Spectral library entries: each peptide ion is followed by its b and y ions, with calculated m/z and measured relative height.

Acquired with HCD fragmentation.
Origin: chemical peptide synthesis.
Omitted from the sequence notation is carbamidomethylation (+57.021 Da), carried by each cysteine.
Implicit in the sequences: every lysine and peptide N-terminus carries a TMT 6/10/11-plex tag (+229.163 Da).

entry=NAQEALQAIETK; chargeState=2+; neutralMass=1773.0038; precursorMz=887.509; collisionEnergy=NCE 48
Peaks
* 344.213;100 = b1
* 376.276;32 = y1
* 415.250;63 = b2
* 477.323;30 = y2
* 516.319;4 = y7^2+
* 543.309;62 = b3
* 606.366;15 = y3
* 672.351;86 = b4
* 719.450;6 = y4
* 743.389;57 = b5
* 790.487;7 = y5
* 856.473;21 = b6
* 918.546;3 = y6
* 984.531;13 = b7
* 1055.568;4 = b8

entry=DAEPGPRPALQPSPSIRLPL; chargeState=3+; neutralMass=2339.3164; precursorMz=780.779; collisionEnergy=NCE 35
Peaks
* 229.155;31 = y2
* 342.239;4 = y3
* 345.197;24 = b1
* 398.258;4 = y7^2+
* 416.234;16 = b2
* 476.756;32 = b7^2+
* 545.277;88 = b3
* 617.343;13 = b10^2+
* 642.330;5 = b4
* 681.372;39 = b11^2+
* 699.351;14 = b5
* 729.899;4 = b12^2+
* 773.415;31 = b13^2+
* 795.509;7 = y7
* 865.457;21 = b15^2+
* 882.541;6 = y8
* 898.531;100 = y17^2+
* 921.999;6 = b16^2+
* 979.594;37 = y9
* 998.571;34 = y19^2+
* 1056.592;7 = b18^2+
* 1107.652;6 = y10
* 1291.773;5 = y12
* 1388.826;18 = y13

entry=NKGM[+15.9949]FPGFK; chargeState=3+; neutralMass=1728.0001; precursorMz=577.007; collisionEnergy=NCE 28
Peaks
* 339.213;36 = y4^2+
* 344.213;9 = b1
* 351.239;17 = b2^2+
* 376.276;18 = y1
* 379.750;7 = b3^2+
* 412.747;8 = y5^2+
* 453.268;44 = b4^2+
* 523.344;9 = y2
* 526.802;100 = b5^2+
* 575.328;6 = b6^2+
* 580.366;24 = y3
* 603.839;7 = b7^2+
* 677.418;89 = y4
* 693.404;8 = y8^2+
* 824.487;12 = y5
* 905.528;3 = b4
* 1052.596;2 = b5
* 1149.649;2 = b6

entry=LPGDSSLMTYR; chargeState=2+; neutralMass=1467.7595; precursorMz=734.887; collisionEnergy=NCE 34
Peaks
* 175.119;16 = y1
* 338.182;4 = y2
* 343.254;100 = b1
* 439.230;2 = y3
* 440.307;1 = b2
* 563.763;6 = y10^2+
* 570.270;2 = y4
* 612.355;20 = b4
* 683.354;2 = y5
* 699.387;2 = b5
* 770.387;3 = y6
* 786.419;7 = b6
* 857.419;35 = y7
* 899.504;9 = b7
* 972.445;3 = y8
* 1029.467;6 = y9
* 1030.544;6 = b8
* 1126.520;98 = y10
* 1131.592;3 = b9
* 1294.655;4 = b10